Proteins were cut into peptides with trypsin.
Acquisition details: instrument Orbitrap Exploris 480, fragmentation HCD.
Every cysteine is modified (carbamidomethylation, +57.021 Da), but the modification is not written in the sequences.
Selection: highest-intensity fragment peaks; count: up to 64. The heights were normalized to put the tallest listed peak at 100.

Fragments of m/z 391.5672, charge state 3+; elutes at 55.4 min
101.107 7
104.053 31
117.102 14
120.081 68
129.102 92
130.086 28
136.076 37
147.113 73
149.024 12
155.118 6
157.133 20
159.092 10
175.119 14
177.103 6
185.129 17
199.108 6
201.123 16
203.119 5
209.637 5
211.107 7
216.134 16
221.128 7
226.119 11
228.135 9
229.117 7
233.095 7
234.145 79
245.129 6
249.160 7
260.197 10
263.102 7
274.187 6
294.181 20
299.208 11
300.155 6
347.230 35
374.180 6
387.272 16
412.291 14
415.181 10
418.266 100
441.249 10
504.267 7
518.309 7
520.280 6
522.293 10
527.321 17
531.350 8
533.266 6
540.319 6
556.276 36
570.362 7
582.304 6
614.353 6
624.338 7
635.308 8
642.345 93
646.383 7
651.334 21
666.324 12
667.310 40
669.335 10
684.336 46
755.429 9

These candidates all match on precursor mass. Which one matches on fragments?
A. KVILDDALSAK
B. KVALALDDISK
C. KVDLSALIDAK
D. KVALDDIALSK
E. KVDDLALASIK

D (KVALDDIALSK).

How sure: confident
Assignments: 147.113 y1, 234.145 y2, 347.230 y3, 418.266 y4, 209.637 y4(2+), 531.350 y5, 646.383 y6, 299.208 b3, 412.291 b4, 527.321 b5, 642.345 b6, 755.429 b7, 129.102 y1-H2O, 130.086 y1-NH3, 216.134 y2-H2O, 201.123 y4-NH3(2+), 624.338 b6-H2O, 101.107 a1, 614.353 a6, 157.133 internal AL-CO, 185.129 internal AL, 229.117 internal LD, 300.155 internal ALD, 415.181 internal ALDD